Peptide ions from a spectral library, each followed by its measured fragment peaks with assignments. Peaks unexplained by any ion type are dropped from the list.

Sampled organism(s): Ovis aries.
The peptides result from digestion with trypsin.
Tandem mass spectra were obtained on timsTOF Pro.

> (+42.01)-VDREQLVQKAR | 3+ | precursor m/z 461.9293
{413.209, 14}[b3] {485.290, 48}[y4-NH3]
{502.313, 100}[y4] {542.253, 32}[b4]
{601.381, 22}[y5] {613.341, 14}[y10-NH3^2]
{642.317, 19}[a5] {670.320, 90}[b5]
{714.454, 11}[y6] {755.407, 24}[a6]
{783.405, 39}[b6] {882.467, 12}[b7]
Chance of being right: 0.99

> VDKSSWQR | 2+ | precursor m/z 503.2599
{286.150, 7}[y2-NH3] {323.165, 6}[y5-H2O^2]
{396.208, 4}[y6^2] {445.215, 13}[y7-NH3^2]
{453.725, 36}[y7^2] {472.228, 6}[y3-NH3]
{489.257, 34}[y3] {494.260, 22}[precursor-H2O^2]
{576.292, 27}[y4] {645.322, 16}[y5-H2O]
{646.300, 13}[y5-NH3] {663.319, 100}[y5]
{773.398, 5}[y6-H2O] {774.397, 16}[y6-NH3]
{791.402, 18}[y6] {888.443, 2}[y7-H2O]
{906.446, 4}[y7]
Chance of being right: 0.99